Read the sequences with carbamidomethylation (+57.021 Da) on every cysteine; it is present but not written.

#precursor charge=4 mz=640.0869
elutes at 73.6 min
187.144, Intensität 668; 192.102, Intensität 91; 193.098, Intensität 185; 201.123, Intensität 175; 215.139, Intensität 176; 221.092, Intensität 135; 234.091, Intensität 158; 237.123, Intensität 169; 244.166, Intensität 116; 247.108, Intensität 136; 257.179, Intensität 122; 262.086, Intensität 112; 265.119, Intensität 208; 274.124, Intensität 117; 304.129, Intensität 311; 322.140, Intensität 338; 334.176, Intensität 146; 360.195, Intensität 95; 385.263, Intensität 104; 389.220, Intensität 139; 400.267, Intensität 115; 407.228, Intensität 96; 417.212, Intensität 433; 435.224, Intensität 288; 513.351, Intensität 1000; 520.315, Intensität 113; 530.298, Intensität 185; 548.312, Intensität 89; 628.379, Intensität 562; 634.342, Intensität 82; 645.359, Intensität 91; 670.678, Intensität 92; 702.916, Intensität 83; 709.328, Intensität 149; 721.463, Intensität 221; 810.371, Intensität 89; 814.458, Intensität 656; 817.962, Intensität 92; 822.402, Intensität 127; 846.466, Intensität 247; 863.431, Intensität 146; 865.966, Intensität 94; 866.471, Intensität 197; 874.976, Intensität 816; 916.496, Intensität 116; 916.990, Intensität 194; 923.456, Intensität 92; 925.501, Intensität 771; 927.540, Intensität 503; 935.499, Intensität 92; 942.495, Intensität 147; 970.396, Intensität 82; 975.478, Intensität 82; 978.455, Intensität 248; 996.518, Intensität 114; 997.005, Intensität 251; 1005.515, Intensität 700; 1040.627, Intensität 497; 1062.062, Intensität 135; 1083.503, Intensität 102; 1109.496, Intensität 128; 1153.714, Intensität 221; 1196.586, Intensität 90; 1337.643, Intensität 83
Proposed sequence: LGYTICTGGTENHLLLWDLRPK (prob. 99%)
Modified residues: only the fixed ones; Molecular formula: C115H181N31O33S; Precursor mass error: +1.0 ppm; Explained intensity: 83%; Bond coverage: 16 of 21; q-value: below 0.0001; Protein match: Serine hydroxymethyltransferase (SHMT2, D8LFD6); Taxon: Ectocarpus siliculosus; Precursor neutral mass: 2556.318 Da
Fragment matches: 244.17: y2, 400.27: y3, 513.35: y4, 257.18: y4 2+, 628.38: y5, 814.46: y6, 927.54: y7, 1040.63: y8, 1153.71: y9, 702.92: y11 2+, 817.96: y13 2+, 846.47: y14 2+, 874.98: y15 2+, 925.50: y16 2+, 1005.52: y17 2+, 670.68: y17 3+, 1062.06: y18 2+, 334.18: b3, 435.22: b4, 548.31: b5, 865.97: y15-H2O 2+, 866.47: y15-NH3 2+, 916.50: y16-H2O 2+, 916.99: y16-NH3 2+, 996.52: y17-H2O 2+, 997.01: y17-NH3 2+, 417.21: b4-H2O, 530.30: b5-H2O, 863.43: b16-H2O 2+, 407.23: a4, 520.32: a5, 187.14: internal TI-CO, 193.10: internal GY-CO, 215.14: internal TI, 221.09: internal GY, 234.09: internal CT-CO, 237.12: internal YT-CO, 247.11: internal YT-H2O, 262.09: internal CT, 265.12: internal YT, 274.12: internal IC, 304.13: internal GYT-H2O, 322.14: internal GYT

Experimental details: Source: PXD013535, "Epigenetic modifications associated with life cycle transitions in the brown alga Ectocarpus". The specimen is from Ectocarpus siliculosus. The sample: strain: Ec32; material: histones from isolated nuclei; extract: acid-extracted histones, SDS-PAGE gel band, protease digest. The protease here was trypsin. Precursors were fragmented using HCD; instrument: Q Exactive HF-X.